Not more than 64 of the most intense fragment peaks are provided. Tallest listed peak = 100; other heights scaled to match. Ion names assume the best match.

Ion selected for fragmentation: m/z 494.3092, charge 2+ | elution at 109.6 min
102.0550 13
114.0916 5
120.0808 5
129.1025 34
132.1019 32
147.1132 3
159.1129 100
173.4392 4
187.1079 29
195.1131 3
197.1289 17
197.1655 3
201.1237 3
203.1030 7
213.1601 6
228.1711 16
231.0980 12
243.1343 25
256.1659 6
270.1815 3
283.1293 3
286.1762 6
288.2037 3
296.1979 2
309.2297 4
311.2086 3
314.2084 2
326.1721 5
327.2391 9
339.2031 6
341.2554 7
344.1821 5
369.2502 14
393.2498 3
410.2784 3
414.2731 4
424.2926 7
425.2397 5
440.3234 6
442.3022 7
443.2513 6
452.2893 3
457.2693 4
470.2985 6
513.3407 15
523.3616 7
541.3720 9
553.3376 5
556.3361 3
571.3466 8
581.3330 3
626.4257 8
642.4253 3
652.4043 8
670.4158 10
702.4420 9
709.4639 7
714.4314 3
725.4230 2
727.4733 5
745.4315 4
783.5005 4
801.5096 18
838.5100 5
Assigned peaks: {"132.1019": "y1 +L", "702.4420": "y6", "801.5096": "y7 +V", "187.1079": "b2 +SV", "286.1762": "b3 +V", "414.2731": "b4 +K", "513.3407": "b5 +V", "626.4257": "b6 +L", "727.4733": "b7 +T", "114.0916": "y1-H2O", "243.1343": "y2-H2O", "344.1821": "y3-H2O", "457.2693": "y4-H2O", "556.3361": "y5-H2O", "783.5005": "y7-H2O", "709.4639": "b7-H2O", "838.5100": "b8-H2O", "159.1129": "a2", "203.1030": "internal TE-CO", "213.1601": "internal VL", "228.1711": "internal VK", "231.0980": "internal TE", "296.1979": "internal VLT-H2O", "314.2084": "internal VLT", "327.2391": "internal VVK", "341.2554": "internal KVL", "440.3234": "internal VKVL", "442.3022": "internal KVLT", "443.2513": "internal VLTE", "102.0550": "imm(E)"}
Possible peptides:
1. SVVKVLTEL: 0.99
Modifications: none
Elemental formula: C45H82N10O14
Calculated monoisotopic mass: 986.6012 Da
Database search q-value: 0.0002
From protein: Treacle protein (TCOF1, Q13428)
Position in protein: 1314-1322
Precursor neutral mass: 986.604 Da

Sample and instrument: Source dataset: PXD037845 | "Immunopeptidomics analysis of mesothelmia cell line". The sample was taken from Homo sapiens. No digest: the peptides were measured without adding a protease. The mass spectrometer was Orbitrap Fusion.